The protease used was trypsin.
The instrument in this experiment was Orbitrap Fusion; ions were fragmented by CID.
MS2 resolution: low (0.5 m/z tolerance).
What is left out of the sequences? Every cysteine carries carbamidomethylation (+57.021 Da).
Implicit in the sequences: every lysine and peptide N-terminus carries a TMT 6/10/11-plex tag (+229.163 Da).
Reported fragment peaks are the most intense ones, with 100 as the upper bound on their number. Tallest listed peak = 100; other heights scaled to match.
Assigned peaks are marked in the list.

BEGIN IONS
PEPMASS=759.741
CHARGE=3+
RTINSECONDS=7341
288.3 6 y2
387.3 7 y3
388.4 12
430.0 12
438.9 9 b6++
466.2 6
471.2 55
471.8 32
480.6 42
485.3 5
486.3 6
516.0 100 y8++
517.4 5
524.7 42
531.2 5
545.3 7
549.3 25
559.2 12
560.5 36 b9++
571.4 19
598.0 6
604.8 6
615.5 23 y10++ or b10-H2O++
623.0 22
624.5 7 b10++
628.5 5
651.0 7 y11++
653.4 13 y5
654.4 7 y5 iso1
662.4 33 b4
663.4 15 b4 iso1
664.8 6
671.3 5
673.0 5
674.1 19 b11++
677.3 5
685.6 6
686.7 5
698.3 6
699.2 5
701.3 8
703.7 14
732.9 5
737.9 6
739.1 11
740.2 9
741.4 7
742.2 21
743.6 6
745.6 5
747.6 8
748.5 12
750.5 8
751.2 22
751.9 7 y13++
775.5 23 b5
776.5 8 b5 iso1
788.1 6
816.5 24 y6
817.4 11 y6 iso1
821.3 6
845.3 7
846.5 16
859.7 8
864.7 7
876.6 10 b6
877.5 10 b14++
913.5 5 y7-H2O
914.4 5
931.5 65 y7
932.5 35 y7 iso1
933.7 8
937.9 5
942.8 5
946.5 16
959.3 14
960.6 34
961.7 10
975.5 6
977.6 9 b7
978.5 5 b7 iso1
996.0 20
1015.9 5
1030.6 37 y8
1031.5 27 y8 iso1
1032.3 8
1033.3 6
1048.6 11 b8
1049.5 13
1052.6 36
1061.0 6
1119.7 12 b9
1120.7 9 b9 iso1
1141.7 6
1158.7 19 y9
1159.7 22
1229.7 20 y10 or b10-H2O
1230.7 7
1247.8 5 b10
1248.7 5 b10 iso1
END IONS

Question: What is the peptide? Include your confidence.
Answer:
* VFGEITTAAQVDYEHVIR - secure, 99%

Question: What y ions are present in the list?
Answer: y2, y3, y5, y6, y7, y8, y9, y11 and y13.